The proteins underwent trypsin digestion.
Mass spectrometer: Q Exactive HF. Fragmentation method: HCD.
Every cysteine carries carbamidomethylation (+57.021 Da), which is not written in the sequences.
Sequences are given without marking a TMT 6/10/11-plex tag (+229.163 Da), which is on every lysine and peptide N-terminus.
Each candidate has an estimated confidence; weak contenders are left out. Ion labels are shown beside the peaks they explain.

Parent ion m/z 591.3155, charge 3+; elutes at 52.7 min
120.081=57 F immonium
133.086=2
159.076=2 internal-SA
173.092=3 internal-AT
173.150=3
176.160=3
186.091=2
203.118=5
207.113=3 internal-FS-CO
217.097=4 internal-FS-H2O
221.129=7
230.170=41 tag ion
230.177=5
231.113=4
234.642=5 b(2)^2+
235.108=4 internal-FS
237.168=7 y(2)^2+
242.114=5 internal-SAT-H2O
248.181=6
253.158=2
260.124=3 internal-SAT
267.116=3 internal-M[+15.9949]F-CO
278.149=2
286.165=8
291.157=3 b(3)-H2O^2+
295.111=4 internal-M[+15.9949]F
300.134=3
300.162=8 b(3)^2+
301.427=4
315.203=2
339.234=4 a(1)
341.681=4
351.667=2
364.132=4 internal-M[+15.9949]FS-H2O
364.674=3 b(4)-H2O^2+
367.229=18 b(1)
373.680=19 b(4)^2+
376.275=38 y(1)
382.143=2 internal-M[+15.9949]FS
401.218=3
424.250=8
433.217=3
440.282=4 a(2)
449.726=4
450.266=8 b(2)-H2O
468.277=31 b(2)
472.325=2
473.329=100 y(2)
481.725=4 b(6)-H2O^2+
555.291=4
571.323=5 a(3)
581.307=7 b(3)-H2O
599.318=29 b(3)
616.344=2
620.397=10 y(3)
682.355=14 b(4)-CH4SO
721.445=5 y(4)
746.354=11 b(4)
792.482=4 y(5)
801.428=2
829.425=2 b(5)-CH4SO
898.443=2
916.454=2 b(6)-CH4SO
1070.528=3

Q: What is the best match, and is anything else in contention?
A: HTMM[+15.9949]FSATFPK
Estimated confidence: firm, 99%

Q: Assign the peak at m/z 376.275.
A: That peak, m/z 376.275, is y(1): the last residue (K), charge 1+.

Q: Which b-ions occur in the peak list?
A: b1, b2, b3 and b4.

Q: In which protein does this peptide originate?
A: Putative ATP-dependent RNA helicase Pl10 (D1Pas1, P16381), residues 376 to 386; it is shared, with other genes numbering 2.